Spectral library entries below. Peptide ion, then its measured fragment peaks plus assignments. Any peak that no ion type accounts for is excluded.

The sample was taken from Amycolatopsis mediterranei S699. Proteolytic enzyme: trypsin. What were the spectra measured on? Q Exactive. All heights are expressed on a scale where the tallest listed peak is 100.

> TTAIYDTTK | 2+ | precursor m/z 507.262
74.061 39 a1
84.081 23 K-NH3 immonium
86.097 53 L/I immonium
129.102 47 y1-H2O
130.086 78 y1-NH3
136.075 25 Y immonium
145.096 8 internal TA-CO
147.112 20 y1
155.080 6 internal TA-H2O
157.133 22 internal AI-CO
173.092 6 internal TA
175.106 82 a2
185.092 54 b2-H2O
185.128 8 internal AI
203.102 52 b2
248.160 18 y2
256.129 39 b3-H2O
349.206 33 y3
464.234 28 y4
627.297 72 y5
740.379 55 y6
811.418 100 y7
Reliability: confident, 99%

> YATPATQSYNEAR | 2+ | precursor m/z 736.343
136.075 35 Y immonium
141.101 24 internal PA-CO
145.097 6 internal AT-CO
169.097 41 internal PA
173.092 14 internal AT
175.118 50 y1
181.097 12 internal TP-H2O
199.107 7 internal TP
207.112 32 a2
230.114 20 internal TQ
235.107 66 b2
244.093 5 internal NE
246.156 17 y2
252.134 18 internal ATP-H2O
270.145 18 internal ATP
336.157 24 b3
489.244 14 y4
559.766 21 y10-H2O++
560.260 21 y10-NH3++
568.769 66 y10++
610.288 12 y11-H2O++
610.789 14 y11-H2O++ iso1
619.293 18 y11++
619.792 23 y11++ iso1
652.305 17 y5
727.338 23 p-H2O++
739.336 44 y6
867.398 34 y7
968.443 62 y8
1039.474 33 y9
1136.529 100 y10
Reliability: confident, 99%

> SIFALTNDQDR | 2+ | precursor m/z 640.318
120.081 67 F immonium
157.133 7 internal AL-CO
173.128 100 a2
175.119 30 y1
185.128 4 internal AL
191.118 11 internal FA-CO
201.123 59 b2
219.113 33 internal FA
332.198 4 internal IFA
348.191 31 b3
401.218 5 b4-H2O
418.203 17 y3
419.227 18 b4
422.201 11 y7-H2O++
431.208 4 y7++
533.234 6 y4
647.273 35 y5
748.322 99 y6
843.402 5 y7-H2O
861.404 72 y7
932.440 64 y8
1079.510 49 y9
Reliability: confident, 99%